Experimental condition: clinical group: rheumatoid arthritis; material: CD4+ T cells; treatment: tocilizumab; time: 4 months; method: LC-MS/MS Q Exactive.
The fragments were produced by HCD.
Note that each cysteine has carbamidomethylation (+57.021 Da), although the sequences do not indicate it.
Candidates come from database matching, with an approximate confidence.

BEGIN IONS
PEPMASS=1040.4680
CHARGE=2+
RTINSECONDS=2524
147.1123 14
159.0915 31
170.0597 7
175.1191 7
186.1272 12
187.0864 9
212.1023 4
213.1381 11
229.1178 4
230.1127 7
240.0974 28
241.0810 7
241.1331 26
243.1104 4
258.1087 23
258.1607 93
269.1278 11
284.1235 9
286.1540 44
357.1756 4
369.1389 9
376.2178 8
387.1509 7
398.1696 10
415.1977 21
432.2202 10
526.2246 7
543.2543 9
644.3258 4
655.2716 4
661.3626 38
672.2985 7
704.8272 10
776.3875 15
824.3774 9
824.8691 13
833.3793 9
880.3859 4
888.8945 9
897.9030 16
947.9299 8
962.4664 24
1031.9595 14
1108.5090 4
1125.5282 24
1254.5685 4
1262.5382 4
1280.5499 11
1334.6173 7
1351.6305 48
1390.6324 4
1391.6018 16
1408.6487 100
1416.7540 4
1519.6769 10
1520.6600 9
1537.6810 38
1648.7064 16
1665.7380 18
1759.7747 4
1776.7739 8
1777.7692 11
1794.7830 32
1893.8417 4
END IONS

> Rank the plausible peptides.
- WVEQEGPEYWDRETQK - 0.99

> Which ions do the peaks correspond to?
1408.6487	y11
258.1607	a2
1351.6305	y10
286.1540	b2
1537.6810	y12
661.3626	y5
1794.7830	y14
159.0915	Imm-W
240.0974	internal-EQ-18
1125.5282	y8
962.4664	y7
258.1087	internal-EQ
415.1977	b3
1665.7380	y13
897.9030	y14^2+
1391.6018	y11-17
1648.7064	y13-17
776.3875	y6
147.1123	y1
1031.9595	precursor-17^2+
824.8691	y13-17^2+
1777.7692	y14-17
704.8272	y11^2+
1519.6769	y12-18
369.1389	internal-EQE-18
824.3774	y13-18^2+
543.2543	b4
1520.6600	y12-17
888.8945	y14-18^2+
284.1235	internal-EGP
833.3793	y13^2+
1776.7739	y14-18
376.2178	y3
672.2985	b5
526.2246	b4-17
387.1509	internal-EQE
230.1127	internal-TQ
1334.6173	y10-17
212.1023	internal-TQ-18
1893.8417	y15
1108.5090	y8-17
357.1756	internal-VEQ
229.1178	internal-VE
1254.5685	y9
644.3258	y5-17
655.2716	b5-17
1390.6324	y11-18

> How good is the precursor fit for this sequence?
theoretical_mz=1040.4740; error=-5.7 ppm.

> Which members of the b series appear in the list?
b2, b3, b4 and b5.